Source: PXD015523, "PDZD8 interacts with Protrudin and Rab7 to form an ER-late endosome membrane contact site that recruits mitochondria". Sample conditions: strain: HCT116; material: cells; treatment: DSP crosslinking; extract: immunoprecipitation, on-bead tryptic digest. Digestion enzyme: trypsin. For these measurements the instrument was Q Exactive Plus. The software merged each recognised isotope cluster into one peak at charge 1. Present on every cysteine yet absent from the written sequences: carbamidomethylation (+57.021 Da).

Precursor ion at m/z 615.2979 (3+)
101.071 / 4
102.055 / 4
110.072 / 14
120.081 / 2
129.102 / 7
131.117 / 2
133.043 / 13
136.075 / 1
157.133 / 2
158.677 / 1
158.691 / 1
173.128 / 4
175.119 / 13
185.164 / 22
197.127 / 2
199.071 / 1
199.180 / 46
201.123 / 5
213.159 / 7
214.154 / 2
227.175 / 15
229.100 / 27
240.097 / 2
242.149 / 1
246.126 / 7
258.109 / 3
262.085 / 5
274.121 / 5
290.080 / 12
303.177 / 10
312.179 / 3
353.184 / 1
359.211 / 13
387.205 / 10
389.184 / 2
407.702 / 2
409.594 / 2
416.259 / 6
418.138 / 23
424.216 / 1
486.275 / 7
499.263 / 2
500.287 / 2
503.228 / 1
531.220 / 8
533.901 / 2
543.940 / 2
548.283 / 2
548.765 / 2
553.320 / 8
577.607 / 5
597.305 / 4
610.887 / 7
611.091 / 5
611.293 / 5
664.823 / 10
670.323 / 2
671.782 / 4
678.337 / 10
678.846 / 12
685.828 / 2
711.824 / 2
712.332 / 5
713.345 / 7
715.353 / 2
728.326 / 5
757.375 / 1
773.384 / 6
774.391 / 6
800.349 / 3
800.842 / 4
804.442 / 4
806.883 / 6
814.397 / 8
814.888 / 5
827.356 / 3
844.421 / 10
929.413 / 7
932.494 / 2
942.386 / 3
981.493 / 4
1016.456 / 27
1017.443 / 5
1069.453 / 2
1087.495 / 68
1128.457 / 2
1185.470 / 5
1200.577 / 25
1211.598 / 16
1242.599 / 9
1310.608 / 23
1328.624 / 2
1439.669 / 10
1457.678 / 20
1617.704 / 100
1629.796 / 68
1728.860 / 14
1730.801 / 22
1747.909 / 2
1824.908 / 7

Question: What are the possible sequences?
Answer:
- ILCEQIASDTCHLQR (confidence 99%)

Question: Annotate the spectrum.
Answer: y1 175.12 | y2 303.18 | y3 416.26 | y4 553.32 | y5 713.35 | y6 814.40 | y6^2 407.70 | y7 929.41 | y8 1016.46 | y9 1087.50 | y10 1200.58 | y11 1328.62 | y11^2 664.82 | y12 1457.68 | y13 1617.70 | y14 1730.80 | b2 227.18 | b3 387.21 | y12-H2O 1439.67 | y13-H2O^2 800.35 | y13-NH3^2 800.84 | a2 199.18 | a3 359.21 | int. QI-CO 214.15 | int. EQ-H2O 240.10 | int. QI 242.15 | int. LC-CO 246.13 | int. EQ 258.11 | int. TC 262.09 | int. LC 274.12 | int. CE 290.08 | int. CEQ 418.14 | int. LCEQ 531.22 | Imm-Q 101.07 | Imm-E 102.06 | Imm-H 110.07 | Imm-C(cam) 133.04

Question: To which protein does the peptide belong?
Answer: NACHT, LRR and PYD domains-containing protein 2 (NLRP2, Q9NX02), residues 718 to 732.

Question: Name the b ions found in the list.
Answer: b2 and b3.

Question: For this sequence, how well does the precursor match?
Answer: Theory gives m/z 615.2978; the error is then +0.1 ppm.